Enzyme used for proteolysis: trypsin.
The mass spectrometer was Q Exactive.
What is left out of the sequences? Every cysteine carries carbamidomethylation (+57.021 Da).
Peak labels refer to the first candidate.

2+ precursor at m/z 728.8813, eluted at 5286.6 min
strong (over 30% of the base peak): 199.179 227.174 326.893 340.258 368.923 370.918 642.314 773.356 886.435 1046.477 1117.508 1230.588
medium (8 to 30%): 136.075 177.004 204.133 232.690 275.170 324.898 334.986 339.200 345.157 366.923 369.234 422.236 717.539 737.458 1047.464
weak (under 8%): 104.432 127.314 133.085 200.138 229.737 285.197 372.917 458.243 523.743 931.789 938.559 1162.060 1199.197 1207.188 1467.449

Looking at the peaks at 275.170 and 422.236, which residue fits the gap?
Observed 147.066, residue mass 147.068, matched to phenylalanine (F).

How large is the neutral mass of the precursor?
1455.748 Da [(m/z − 1.00728) × 2].

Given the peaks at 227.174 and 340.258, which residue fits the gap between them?
Here the gap is 113.084, a match for leucine or isoleucine (L/I) with its residue mass of 113.084.

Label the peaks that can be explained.
136.075  Y immonium
199.179  a2+
204.133  y2+
227.174  b2+
275.170  y3+
340.258  b3+
345.157  internal LAC
422.236  y4+
458.243  internal ILAC
523.743  y9++
642.314  y6+
773.356  y7+
886.435  y8+
1046.477  y9+
1117.508  y10+
1230.588  y11+

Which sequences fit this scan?
LILACIMGYFAGK
Certainty: 99%
Next best: none close

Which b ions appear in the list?
b2 and b3.

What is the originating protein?
OCIA domain-containing protein 1 (OCIAD1, Q9NX40), residues 79 to 91.